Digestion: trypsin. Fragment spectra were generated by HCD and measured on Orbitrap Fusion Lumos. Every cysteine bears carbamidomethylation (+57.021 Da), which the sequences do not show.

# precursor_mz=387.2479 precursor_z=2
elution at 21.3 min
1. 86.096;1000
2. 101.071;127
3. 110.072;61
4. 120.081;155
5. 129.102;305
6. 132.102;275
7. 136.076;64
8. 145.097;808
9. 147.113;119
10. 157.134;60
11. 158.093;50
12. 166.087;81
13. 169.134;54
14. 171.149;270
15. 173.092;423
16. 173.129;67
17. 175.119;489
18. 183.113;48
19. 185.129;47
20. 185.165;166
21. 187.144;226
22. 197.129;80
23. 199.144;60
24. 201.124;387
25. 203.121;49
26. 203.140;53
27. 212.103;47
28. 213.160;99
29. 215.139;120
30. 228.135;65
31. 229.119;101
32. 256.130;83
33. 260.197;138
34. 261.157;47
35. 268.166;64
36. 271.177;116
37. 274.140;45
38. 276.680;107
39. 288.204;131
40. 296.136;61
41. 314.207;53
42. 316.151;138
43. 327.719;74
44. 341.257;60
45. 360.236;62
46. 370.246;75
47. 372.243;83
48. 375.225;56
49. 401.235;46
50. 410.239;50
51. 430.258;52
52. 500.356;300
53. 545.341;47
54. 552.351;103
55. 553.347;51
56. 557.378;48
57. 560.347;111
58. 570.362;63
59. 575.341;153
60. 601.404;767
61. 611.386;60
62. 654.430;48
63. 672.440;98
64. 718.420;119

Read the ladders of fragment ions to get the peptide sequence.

The precursor sits at m/z 387.2479 with charge 2+, so the neutral mass is 772.481 Da.

y series from the C-terminal end, starting value H2O + H+ (19.018):
y1 175.119: +156.101 = R
y2 288.204: +113.085 = L/I
y4 500.356: +212.152 = a gap that may be L/I + V (this step gives no order)
y5 601.404: +101.048 = T
y6 672.440: +71.036 = A
Remainder from the last y ion to MH+: 101.05 = T

The b ions, taken from the N-terminus, build up from a proton (1.007):
b2 173.092: +172.085 = a gap that may be A + T (this step gives no order)
b3 274.140: +101.048 = T

Combined: TAT<212.152>LR. These steps give only the mass of each gap. Each L may be isoleucine.

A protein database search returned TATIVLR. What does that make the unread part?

212.152: IV, 212.152 by calculation
Peptide mass: 772.481 Da (calculated).

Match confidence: firm
Labelled peaks:
86.10 → L/I immonium
145.10 → a2
158.09 → y1-NH3
173.09 → b2
175.12 → y1
185.17 → IV-CO internal
187.14 → TI-CO internal
197.13 → TI-H2O internal
213.16 → IV internal
215.14 → TI internal
256.13 → b3-H2O
271.18 → y2-NH3
274.14 → b3
288.20 → y2
314.21 → TIV internal
327.72 → y6-H2O^2
370.25 → y3-NH3
500.36 → y4
601.40 → y5
654.43 → y6-H2O
672.44 → y6